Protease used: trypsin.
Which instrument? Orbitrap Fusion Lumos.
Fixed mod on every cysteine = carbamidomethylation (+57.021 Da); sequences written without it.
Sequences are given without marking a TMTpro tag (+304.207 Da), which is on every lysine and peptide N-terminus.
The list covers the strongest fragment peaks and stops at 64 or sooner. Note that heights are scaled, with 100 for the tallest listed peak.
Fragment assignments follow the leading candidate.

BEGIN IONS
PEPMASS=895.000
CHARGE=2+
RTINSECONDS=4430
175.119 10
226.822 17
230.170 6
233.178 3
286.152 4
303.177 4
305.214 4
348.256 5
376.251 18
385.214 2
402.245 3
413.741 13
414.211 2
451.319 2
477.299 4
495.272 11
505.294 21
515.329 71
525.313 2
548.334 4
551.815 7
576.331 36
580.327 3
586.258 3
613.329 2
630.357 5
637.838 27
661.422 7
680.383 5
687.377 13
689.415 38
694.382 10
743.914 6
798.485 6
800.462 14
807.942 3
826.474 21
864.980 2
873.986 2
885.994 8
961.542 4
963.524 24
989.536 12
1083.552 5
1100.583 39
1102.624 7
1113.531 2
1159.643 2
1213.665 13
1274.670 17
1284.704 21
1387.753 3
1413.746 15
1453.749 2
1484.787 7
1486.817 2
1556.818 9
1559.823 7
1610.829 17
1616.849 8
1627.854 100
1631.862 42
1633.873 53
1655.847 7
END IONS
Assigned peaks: 175.119 y1 +R | 303.177 y2 +Q | 402.245 y3 +V | 515.329 y4 +L | 630.357 y5 +D | 687.377 y6 +G | 800.462 y7 +I | 963.524 y8 +Y | 1100.583 y9 +H | 1213.665 y10 +I | 1284.704 y11 +A | 1413.746 y12 +E | 376.251 b1 +A | 505.294 b2 +E | 576.331 b3 +A | 689.415 b4 +I | 826.474 b5 +H | 989.536 b6 +Y | 495.272 b6 2+ | 1102.624 b7 +I | 551.815 b7 2+ | 1159.643 b8 +G | 580.327 b8 2+ | 1274.670 b9 +D | 637.838 b9 2+ | 1387.753 b10 +L | 694.382 b10 2+ | 1486.817 b11 +V | 743.914 b11 2+ | 807.942 b12 2+ +Q | 286.152 y2-NH3 | 613.329 y5-NH3 | 1083.552 y9-NH3 | 348.256 a1 | 477.299 a2 | 548.334 a3 | 661.422 a4 | 961.542 a6 | 885.994 parent-H2O 2+ | 414.211 IHY internal | 305.214 tag ion
Likeliest peptide: AEAIHYIGDLVQR - 99%
Elemental formula: C74[13C]7H130N20[15N]2O23; Precursor neutral mass: 1787.985 Da